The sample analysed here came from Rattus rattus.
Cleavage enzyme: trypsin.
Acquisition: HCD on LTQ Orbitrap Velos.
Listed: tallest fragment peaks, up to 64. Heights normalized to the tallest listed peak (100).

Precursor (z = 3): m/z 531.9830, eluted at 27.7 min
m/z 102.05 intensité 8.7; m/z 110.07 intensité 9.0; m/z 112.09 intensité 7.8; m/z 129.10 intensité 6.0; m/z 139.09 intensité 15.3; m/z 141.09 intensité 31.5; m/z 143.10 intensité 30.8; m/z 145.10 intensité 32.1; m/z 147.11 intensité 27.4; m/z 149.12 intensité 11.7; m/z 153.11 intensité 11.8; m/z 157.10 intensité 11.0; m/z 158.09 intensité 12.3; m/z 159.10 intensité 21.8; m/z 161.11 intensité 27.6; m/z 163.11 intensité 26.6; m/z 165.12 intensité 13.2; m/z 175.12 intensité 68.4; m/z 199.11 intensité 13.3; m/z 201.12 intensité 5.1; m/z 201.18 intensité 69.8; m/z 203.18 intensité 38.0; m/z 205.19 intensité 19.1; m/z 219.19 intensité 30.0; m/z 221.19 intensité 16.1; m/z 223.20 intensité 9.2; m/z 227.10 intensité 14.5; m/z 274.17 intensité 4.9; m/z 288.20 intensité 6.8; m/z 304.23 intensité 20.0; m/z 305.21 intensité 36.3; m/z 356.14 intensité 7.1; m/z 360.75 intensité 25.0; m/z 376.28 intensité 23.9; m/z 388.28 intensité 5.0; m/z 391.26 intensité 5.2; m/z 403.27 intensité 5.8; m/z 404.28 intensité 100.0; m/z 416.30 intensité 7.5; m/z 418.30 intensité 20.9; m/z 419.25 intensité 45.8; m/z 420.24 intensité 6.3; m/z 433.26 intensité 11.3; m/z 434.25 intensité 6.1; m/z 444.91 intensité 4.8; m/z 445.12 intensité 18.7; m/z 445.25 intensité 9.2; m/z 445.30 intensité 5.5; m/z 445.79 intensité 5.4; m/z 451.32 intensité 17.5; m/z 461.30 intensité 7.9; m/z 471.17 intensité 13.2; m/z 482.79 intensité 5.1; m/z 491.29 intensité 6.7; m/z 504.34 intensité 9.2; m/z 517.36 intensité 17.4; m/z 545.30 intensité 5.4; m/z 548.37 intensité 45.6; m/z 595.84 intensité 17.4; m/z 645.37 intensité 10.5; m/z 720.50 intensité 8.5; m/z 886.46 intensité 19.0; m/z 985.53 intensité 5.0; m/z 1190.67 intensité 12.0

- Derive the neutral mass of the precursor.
  Neutral mass: 1592.927 Da; formula: (m/z − 1.00728) × 3.

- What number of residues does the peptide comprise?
  8 amino acid residues.

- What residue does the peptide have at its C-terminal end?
  Arginine (R).

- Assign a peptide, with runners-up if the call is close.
  1. [+304.2054]-VPEEDLK[+304.2054]R: 99%

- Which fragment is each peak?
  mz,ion
175.12,y1
720.50,y3
360.75,y3 2+
482.79,y5 2+
1190.67,y7
595.84,y7 2+
404.28,b1
158.09,y1-NH3
376.28,a1
356.14,PEE internal
471.17,PEED internal
102.05,E immonium
112.09,R-NH3 immonium
305.21,intact tag